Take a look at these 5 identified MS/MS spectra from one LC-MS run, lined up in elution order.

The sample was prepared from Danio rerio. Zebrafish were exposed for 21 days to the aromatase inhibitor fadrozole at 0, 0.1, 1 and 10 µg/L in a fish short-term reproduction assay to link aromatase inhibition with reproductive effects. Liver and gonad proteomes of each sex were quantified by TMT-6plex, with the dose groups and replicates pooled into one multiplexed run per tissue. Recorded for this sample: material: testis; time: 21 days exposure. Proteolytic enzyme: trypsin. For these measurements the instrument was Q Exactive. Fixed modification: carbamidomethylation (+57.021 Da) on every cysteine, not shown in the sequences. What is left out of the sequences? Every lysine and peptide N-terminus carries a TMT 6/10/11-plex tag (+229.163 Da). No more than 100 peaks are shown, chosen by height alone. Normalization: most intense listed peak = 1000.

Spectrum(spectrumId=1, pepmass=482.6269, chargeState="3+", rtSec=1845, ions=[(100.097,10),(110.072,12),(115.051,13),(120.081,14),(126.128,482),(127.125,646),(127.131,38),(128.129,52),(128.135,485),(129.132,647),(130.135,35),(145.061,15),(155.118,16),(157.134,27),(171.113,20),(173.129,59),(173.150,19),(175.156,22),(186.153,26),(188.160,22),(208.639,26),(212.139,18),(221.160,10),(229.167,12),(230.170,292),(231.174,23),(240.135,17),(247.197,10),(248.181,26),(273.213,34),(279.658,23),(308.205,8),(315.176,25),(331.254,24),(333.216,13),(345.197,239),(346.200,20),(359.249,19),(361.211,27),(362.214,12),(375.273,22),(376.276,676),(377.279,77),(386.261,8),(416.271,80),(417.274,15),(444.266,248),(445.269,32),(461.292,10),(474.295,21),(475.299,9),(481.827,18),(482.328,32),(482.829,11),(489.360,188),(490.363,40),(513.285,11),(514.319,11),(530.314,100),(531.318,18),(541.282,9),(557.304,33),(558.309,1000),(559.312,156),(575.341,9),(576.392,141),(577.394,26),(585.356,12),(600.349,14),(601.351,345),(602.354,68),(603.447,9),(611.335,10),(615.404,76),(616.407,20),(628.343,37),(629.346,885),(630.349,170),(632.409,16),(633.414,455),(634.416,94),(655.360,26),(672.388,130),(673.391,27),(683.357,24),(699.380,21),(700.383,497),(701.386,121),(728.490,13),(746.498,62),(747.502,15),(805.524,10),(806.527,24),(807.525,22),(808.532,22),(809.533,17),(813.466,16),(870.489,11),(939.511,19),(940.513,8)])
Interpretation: DVNAAIGSIK (firm, 99%)
Modifications: only the fixed ones
Mass error: -4.6 ppm
Source protein: Tubulin alpha chain (tuba7l, Q6GQM1)
Location: 327-336
Peak assignments: b3 at 558.31, b4 at 629.35, y1 at 376.28, reporter ion at 129.13, reporter ion at 127.13, b5 at 700.38, reporter ion at 128.14, reporter ion at 126.13, y4 at 633.41, a4 at 601.35, whole tag at 230.17, b2 at 444.27, b1 at 345.20, y2 at 489.36, b4 isotope at 630.35, b3 isotope at 559.31, y3 at 576.39, a5 at 672.39, b5 isotope at 701.39, a3 at 530.31, y4 isotope at 634.42, a2 at 416.27, y1 isotope at 377.28, y4-H2O at 615.40, a4 isotope at 602.35, y5 at 746.50, reporter ion at 128.13, y2 isotope at 490.36, reporter ion at 127.13, reporter ion at 130.14, b2 isotope at 445.27, a5 isotope at 673.39, y3 isotope at 577.39, b5-NH3 at 683.36, whole tag isotope at 231.17, y4-H2O isotope at 616.41, IG internal at 171.11, b1 isotope at 346.20, b8-H2O at 939.51, y1-NH3 at 359.25, a3 isotope at 531.32, b6 at 813.47, y5 isotope at 747.50, GS internal at 145.06, a2 isotope at 417.27, y5-H2O at 728.49, b7 at 870.49, b4-H2O at 611.34, b3-NH3 at 541.28, y4-H2O^2+ at 308.21, b8-H2O isotope at 940.51

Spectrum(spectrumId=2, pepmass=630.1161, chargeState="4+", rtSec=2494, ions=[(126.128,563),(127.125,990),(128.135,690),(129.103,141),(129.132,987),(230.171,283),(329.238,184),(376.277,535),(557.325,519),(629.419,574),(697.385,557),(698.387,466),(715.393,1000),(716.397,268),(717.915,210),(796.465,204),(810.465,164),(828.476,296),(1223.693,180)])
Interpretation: VNNASLVGVGYTQSLRPGVK (good, 90%)
Modifications: only the fixed ones
Mass error: -5.1 ppm
Source protein: Non-selective voltage-gated ion channel VDAC3 (vdac3, B0R197)
Location: 272-291
Peak assignments: b5 at 715.39, reporter ion at 127.13, reporter ion at 129.13, reporter ion at 128.14, reporter ion at 126.13, b5-H2O at 697.39, y1 at 376.28, b3 at 557.33, b5-H2O isotope at 698.39, b6 at 828.48, whole tag at 230.17, b5 isotope at 716.40, y11^2+ at 717.92, b1 at 329.24, b6-H2O at 810.47

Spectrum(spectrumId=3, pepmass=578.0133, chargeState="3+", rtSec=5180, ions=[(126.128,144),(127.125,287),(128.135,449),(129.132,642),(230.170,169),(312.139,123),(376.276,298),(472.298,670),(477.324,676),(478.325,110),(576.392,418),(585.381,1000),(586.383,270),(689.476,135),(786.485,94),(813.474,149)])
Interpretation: LELPMTEIVTK (firm, 99%)
Modifications: only the fixed ones
Mass error: -4.5 ppm
Source protein: E1 ubiquitin-activating enzyme (uba1, A0A8M2B975)
Location: 1011-1021
Peak assignments: b3 at 585.38, y2 at 477.32, b2 at 472.30, reporter ion at 129.13, reporter ion at 128.14, y3 at 576.39, y1 at 376.28, reporter ion at 127.13, b3 isotope at 586.38, whole tag at 230.17, b5 at 813.47, reporter ion at 126.13, y4 at 689.48, y2 isotope at 478.33

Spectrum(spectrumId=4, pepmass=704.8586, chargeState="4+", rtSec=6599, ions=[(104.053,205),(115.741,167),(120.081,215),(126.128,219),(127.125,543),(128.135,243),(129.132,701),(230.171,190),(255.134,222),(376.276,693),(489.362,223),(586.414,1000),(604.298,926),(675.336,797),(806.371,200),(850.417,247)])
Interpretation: MQDAMTQEVSDIFSDTTTPIK (good, 90%)
Modifications: only the fixed ones
Mass error: +1.0 ppm
Source protein: Vinculin (vclb, A0A0S2I7K2)
Location: 587-607
Peak assignments: y3 at 586.41, b3 at 604.30, b4 at 675.34, reporter ion at 129.13, y1 at 376.28, reporter ion at 127.13, reporter ion at 128.14, y2 at 489.36, reporter ion at 126.13, Imm-F at 120.08, Imm-M at 104.05, b5 at 806.37, whole tag at 230.17

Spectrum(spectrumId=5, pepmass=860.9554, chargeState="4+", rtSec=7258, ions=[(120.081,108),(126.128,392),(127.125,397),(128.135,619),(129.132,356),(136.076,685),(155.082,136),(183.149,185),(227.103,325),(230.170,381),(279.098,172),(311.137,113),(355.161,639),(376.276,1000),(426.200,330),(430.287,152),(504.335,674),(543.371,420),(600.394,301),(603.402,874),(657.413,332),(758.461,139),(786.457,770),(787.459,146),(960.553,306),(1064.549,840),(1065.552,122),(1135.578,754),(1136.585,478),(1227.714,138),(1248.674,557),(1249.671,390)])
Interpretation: SILGGEYDALPEQAFYMVGPIEEVVQK (firm, 99%)
Modifications: only the fixed ones
Mass error: -1.9 ppm
Source protein: ATP synthase subunit beta (atp5f1b, A8WGC6)
Location: 482-508
Peak assignments: y1 at 376.28, y3 at 603.40, b8 at 1064.55, b6 at 786.46, b9 at 1135.58, Imm-Y at 136.08, y2 at 504.34, PEQ internal at 355.16, reporter ion at 128.14, b10 at 1248.67, b9 isotope at 1136.59, b3 at 543.37, reporter ion at 127.13, reporter ion at 126.13, b10 isotope at 1249.67, whole tag at 230.17, reporter ion at 129.13, b5 at 657.41, PEQA internal at 426.20, PE internal at 227.10, y6 at 960.55, b4 at 600.39, YD internal at 279.10, b2 at 430.29, b6 isotope at 787.46, a6 at 758.46, y9 at 1227.71, GP internal at 155.08, b8 isotope at 1065.55, FY internal at 311.14, Imm-F at 120.08